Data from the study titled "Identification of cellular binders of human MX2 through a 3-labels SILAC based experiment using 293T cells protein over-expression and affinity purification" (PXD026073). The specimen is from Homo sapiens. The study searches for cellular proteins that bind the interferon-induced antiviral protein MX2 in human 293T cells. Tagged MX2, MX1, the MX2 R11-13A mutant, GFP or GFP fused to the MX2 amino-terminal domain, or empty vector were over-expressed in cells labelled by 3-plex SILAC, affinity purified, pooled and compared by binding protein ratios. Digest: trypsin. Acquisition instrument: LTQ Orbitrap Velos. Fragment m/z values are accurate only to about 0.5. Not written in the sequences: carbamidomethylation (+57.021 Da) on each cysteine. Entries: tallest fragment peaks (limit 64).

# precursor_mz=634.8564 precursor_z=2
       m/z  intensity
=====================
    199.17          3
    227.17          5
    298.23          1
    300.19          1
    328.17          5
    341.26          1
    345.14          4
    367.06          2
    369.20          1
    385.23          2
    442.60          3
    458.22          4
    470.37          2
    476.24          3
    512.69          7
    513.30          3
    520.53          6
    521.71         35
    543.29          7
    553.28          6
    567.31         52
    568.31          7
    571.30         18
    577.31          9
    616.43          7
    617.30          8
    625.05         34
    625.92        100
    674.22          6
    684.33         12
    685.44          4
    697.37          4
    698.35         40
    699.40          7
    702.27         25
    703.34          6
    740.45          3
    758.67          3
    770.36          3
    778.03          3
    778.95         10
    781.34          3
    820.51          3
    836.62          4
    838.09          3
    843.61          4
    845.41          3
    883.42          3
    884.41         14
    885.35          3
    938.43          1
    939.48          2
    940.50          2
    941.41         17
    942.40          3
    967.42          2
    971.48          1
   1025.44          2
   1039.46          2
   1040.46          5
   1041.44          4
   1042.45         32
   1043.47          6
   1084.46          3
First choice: LLTGWMPTAIR(+10) - high
Mods: a heavy SILAC label on R11
Intensity explained: 72%
Bonds covered: 9 of 10
From protein: Nuclear pore complex protein Nup160 (NUP160, Q12769)
Organism: Homo sapiens
Measured neutral mass: 1267.698 Da
Stretches of unproven order: none
Interpreted peaks:
a(2): 199.17
b(2): 227.17
y(2): 298.23
a(3): 300.19
b(3): 328.17
y(3): 369.20
b(4): 385.23
y(4): 470.37
y(9)^2: 521.71
a(5): 543.29
b(5)-H2O: 553.28
y(5): 567.31
y(5) iso1: 568.31
b(5): 571.30
p-H2O^2: 625.92
b(6)-H2O: 684.33
b(6)-H2O iso1: 685.44
y(6): 698.35
y(6) iso1: 699.40
b(6): 702.27
b(6) iso1: 703.34
b(7)-H2O: 781.34
y(7): 884.41
y(7) iso1: 885.35
y(8): 941.41
y(8) iso1: 942.40
b(9): 971.48
y(9)-NH3: 1025.44
y(9): 1042.45
y(9) iso1: 1043.47
b(10): 1084.46